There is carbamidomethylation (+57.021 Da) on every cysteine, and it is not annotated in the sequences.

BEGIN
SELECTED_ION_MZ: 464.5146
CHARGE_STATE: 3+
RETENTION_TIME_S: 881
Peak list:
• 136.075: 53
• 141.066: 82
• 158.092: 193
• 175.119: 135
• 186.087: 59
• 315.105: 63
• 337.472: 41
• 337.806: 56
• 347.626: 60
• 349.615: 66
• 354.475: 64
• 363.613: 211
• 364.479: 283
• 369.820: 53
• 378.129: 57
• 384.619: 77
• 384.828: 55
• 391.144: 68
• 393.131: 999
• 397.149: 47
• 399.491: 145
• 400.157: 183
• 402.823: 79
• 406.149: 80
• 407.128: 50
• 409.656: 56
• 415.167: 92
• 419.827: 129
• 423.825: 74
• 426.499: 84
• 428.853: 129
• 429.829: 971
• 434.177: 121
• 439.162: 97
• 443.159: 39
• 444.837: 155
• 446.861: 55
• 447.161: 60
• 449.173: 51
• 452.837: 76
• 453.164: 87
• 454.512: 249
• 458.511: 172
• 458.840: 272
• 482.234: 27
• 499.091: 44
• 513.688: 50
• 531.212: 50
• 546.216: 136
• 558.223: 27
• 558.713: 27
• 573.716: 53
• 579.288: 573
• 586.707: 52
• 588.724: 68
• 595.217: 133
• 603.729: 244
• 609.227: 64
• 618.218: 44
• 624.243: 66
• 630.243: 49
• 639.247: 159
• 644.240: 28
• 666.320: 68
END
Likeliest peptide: NADCINSPGSYR + a calcium ion in place of two protons (+37.947 Da) (site open) - very likely, 90%
Measured neutral mass: 1390.522 Da
Annotated peaks:
136.075	imm Y
158.092	a2
175.119	y1
186.087	b2
402.823	y10+++
426.499	y11+++
458.511	parent-H2O+++
458.840	parent-NH3+++
482.234	y4
499.091	b4
579.288	y5
595.217	y10-NH3++
603.729	y10++
630.243	y11-H2O++
639.247	y11++
666.320	y6

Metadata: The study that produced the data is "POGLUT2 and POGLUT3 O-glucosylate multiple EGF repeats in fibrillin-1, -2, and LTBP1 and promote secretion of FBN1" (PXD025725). The sample was sourced from Homo sapiens. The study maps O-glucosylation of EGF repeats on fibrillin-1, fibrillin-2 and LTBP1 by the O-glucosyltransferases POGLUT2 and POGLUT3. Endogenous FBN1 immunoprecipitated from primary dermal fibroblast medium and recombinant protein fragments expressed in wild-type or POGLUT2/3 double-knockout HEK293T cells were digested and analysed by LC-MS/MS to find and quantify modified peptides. Sample details: strain: HEK293T; material: recombinant protein purified from conditioned medium; genotype: wild type; protein: FBN2 C-terminal fragment. Digestion was done with trypsin. MS/MS on Q Exactive, fragmentation by HCD.